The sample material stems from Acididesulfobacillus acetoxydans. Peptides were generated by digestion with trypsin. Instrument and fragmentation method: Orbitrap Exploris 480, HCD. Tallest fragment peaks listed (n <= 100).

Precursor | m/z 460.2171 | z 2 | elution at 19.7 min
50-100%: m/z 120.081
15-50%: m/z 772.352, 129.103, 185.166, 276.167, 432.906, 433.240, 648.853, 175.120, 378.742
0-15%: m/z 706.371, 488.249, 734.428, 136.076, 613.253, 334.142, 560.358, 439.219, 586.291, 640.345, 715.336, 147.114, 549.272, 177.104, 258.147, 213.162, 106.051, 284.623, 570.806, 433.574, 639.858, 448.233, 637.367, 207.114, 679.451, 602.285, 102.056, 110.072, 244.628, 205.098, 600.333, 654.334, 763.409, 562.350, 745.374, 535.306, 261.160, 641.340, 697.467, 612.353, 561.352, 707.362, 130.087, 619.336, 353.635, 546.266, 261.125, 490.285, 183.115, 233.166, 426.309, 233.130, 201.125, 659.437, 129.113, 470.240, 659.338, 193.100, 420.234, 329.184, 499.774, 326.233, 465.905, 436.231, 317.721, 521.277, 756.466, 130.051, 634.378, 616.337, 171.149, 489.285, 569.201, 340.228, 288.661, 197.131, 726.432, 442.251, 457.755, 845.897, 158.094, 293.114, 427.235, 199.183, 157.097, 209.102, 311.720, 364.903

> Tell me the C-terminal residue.
Lysine [K].

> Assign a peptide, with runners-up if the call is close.
FGEFYEK
Reliability: secure, 98%

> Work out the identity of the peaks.
mz,ion
102.06,Imm-E
120.08,Imm-F
129.10,y1-H2O
130.09,y1-NH3
136.08,Imm-Y
147.11,y1
177.10,a2
205.10,b2
258.15,y2-H2O
334.14,b3
439.22,y3
586.29,y4
715.34,y5
772.35,y6